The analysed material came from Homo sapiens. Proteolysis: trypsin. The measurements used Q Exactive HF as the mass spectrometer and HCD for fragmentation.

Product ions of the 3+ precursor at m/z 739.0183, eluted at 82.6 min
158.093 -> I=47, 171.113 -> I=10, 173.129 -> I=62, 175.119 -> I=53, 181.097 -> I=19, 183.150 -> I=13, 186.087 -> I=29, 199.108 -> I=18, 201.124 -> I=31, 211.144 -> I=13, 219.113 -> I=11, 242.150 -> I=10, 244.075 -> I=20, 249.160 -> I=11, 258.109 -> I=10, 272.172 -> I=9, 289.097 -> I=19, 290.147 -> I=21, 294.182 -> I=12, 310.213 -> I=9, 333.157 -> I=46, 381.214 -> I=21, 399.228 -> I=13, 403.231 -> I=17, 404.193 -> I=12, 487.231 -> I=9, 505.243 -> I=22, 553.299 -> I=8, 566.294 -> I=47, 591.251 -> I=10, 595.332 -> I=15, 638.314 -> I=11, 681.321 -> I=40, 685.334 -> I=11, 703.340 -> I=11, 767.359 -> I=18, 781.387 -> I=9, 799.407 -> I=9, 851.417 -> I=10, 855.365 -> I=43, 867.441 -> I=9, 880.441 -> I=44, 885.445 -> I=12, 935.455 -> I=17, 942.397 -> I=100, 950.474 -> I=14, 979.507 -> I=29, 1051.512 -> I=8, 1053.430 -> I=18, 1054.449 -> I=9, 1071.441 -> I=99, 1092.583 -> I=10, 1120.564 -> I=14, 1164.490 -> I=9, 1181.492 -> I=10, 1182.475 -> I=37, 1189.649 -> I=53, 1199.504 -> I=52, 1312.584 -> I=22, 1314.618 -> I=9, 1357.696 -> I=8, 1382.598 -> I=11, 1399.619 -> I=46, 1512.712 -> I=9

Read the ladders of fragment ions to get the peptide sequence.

The precursor appears at m/z 739.0183 with charge 3+; its neutral mass is 2214.033 Da.

y ladder as read from the C-terminus, with water plus a proton (19.018) as the base:
y1 175.119: +156.101 = R
y2 290.147: +115.028 = D
y3 403.231: +113.084 = L/I
y4 566.294: +163.063 = Y
y5 681.321: +115.027 = D
y(n) 855.365: +174.044 = a gap, left open
y(n) 942.397: +87.032 = S
y(n) 1071.441: +129.044 = E
y(n) 1199.504: +128.063 = Q
y(n) 1312.584: +113.080 = L/I
y(n) 1399.619: +87.035 = S
y(n) 1512.712: +113.093 = L/I
From the end of the y ladder to the whole peptide (MH+): 702.33 = a gap, left open

b ladder (N-terminus first), start = proton (1.007):
b2 186.087: +185.080 = a gap, perhaps A + N, or G + Q
b3 333.157: +147.070 = F
b4 404.193: +71.036 = A
b5 505.243: +101.050 = T
b7 703.340: +198.097 = a gap, perhaps P + T

Partial sequence: [185.080]FAT[198.097]LSLQES[174.044]DYLDR. Each L may be isoleucine.

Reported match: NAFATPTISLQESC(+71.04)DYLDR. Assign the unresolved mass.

The gap of 185.080 is NA, calculated 185.080.
The gap of 198.097 is PT, calculated 198.100.
The gap of 174.044 is C(+71.04), calculated 174.046.
The whole peptide comes to 2214.026 Da, against 2214.033 measured.

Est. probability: 90%
Marked peaks:
158.093  a2
171.113  internal TP-CO
173.129  internal IS-CO
175.119  y1
181.097  internal TP-H2O
186.087  b2
199.108  internal TP
201.124  internal IS
219.113  internal AF
242.150  internal LQ
258.109  internal QE
290.147  y2
333.157  b3
399.228  internal PTIS
403.231  y3
404.193  b4
487.231  b5-H2O
505.243  b5
566.294  y4
591.251  y9-H2O^2+
681.321  y5
685.334  b7-H2O
703.340  b7
799.407  b8-NH3
855.365  y6
885.445  b9-H2O
942.397  y7
1053.430  y8-H2O
1071.441  y8
1181.492  y9-H2O
1182.475  y9-NH3
1199.504  y9
1312.584  y10
1382.598  y11-NH3
1399.619  y11
1512.712  y12